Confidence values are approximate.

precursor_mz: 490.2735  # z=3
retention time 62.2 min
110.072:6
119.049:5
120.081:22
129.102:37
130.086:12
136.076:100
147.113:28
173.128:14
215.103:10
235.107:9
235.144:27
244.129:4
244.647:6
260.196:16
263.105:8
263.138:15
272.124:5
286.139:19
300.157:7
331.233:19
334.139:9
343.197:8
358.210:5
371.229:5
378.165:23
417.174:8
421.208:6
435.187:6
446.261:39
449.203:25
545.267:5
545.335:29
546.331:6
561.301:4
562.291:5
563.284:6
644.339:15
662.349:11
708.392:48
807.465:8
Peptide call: VKDFATVYVDAIK
Chance of being right: 99%
Chemical formula: C69H109N15O20; Theoretical neutral mass: 1467.7973 Da; Precursor mass error: +0.9 ppm; Cleavages seen: 9 of 12; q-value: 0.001; Precursor neutral mass: 1467.799 Da; Stretches of unproven order: V1-D3, F4-A5
Interpreted peaks:
110.072:6 "?"
119.049:5 "?"
120.081:22 "imm. F"
129.102:37 "y1-H2O"
130.086:12 "y1-NH3"
136.076:100 "imm. Y"
147.113:28 "y1"
173.128:14 "?"
215.103:10 "int(VD)"
235.107:9 "int(DF-CO)"
235.144:27 "int(VY-CO)"
244.129:4 "int(KD)"
244.647:6 "?"
260.196:16 "y2"
263.105:8 "int(DF)"
263.138:15 "int(VY)"
272.124:5 "?"
286.139:19 "int(VDA)"
300.157:7 "int(DAI)"
331.233:19 "y3"
334.139:9 "int(DFA)"
343.197:8 "b3"
358.210:5 "?"
371.229:5 "?"
378.165:23 "int(YVD)"
417.174:8 "?"
421.208:6 "?"
435.187:6 "int(DFAT)"
446.261:39 "y4"
449.203:25 "int(YVDA)"
545.267:5 "?"
545.335:29 "y5"
546.331:6 "?"
561.301:4 "b5"
562.291:5 "?"
563.284:6 "?"
644.339:15 "b6-H2O"
662.349:11 "b6"
708.392:48 "y6"
807.465:8 "y7"

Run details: The material is from Sus scrofa domesticus. Conditions of this sample: strain: primary endometrial cells; material: extracellular vesicles from cell culture medium; medium: DMEM without fetal bovine serum. Digestion of the proteins employed trypsin. The instrument was Q Exactive.